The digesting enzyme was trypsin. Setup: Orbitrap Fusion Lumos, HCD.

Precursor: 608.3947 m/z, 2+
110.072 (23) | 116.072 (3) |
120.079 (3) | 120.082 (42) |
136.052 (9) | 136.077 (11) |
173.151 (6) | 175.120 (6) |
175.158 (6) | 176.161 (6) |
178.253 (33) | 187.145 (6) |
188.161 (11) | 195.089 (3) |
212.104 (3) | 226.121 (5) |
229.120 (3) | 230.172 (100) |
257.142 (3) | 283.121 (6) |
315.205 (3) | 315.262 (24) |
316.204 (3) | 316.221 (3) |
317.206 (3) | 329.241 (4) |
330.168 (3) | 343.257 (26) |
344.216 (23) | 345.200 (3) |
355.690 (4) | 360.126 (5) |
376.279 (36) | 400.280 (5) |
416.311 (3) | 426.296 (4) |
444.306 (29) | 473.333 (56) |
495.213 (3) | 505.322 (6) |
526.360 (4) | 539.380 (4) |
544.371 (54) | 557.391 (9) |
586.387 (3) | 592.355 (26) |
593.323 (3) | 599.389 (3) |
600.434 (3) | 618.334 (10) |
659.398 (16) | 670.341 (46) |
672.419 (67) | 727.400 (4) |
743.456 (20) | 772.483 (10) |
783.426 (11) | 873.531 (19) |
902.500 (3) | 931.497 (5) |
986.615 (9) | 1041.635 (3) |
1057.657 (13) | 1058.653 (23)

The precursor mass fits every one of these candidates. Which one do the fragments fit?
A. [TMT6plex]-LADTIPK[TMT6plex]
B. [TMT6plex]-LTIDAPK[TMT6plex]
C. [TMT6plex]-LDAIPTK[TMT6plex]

Best fit: B
b and y ion matches: 5 for A, 11 for B and 3 for C.

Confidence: very strong
Peak annotations: 229.120 = internal-ID, 230.172 = whole tag, 315.262 = a1, 330.168 = internal-TID, 343.257 = b1, 376.279 = y1, 416.311 = a2, 426.296 = b2-H2O, 444.306 = b2, 473.333 = y2, 526.360 = y3-H2O, 539.380 = b3-H2O, 544.371 = y3, 557.391 = b3, 599.389 = precursor-H2O++, 659.398 = y4, 672.419 = b4, 743.456 = b5, 772.483 = y5, 873.531 = y6